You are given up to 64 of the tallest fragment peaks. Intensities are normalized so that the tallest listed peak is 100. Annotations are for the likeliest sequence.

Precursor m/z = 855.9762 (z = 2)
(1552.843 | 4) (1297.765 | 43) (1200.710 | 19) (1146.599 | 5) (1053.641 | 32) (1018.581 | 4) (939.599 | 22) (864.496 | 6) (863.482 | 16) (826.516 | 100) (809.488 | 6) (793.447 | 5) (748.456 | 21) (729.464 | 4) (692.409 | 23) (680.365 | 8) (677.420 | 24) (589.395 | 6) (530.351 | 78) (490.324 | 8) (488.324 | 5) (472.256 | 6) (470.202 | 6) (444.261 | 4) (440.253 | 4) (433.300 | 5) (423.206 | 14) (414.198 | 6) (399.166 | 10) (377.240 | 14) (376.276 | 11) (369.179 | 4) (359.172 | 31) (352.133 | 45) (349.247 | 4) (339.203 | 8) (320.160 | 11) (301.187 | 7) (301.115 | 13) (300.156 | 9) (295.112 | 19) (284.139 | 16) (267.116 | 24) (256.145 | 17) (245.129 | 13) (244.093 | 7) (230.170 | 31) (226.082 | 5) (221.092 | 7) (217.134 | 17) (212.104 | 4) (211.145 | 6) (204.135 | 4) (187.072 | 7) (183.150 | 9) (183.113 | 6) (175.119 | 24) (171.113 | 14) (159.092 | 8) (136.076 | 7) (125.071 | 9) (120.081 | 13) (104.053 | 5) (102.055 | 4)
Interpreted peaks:
- y1+, 175.119
- y4+, 488.324
- y6+, 729.464
- y7+, 826.516
- y8+, 939.599
- y9+, 1053.641
- y10+, 1200.710
- y11+, 1297.765
- b2+, 171.113
- b3+, 300.156
- b4+, 414.198
- y7-NH3+, 809.488
- internal-GEN, 301.115
- internal-PLQ, 339.203
- internal-NPF, 359.172
- internal-PLQT, 440.253
- internal-PFNL, 472.256
- immonium E, 102.055
- immonium F, 120.081
Possible identities:
#1 IGENPFNLPLQTLVR (0.99)
Modifications: none
Monoisotopic mass: 1709.9465 Da
Precursor error: -5.0 ppm
Explained intensity: 39%
Protein match: Tyrosine-protein kinase receptor TYRO3 (Tyro3, P55144)
Protein's organism: Mus musculus
Order not shown by the fragments: I1-G2, L10-Q11, T12-V14

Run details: Material from Mus musculus was analysed. Sample details: material: brain myelin; mixed conditions: wild type and FA2H knockout at 6, 13 and 17 months. The proteins were cleaved with trypsin. Instrument for these spectra: LTQ Orbitrap Velos. These are deconvoluted peaks, so an ion of higher charge, the precursor included, can appear at its 1+ m/z.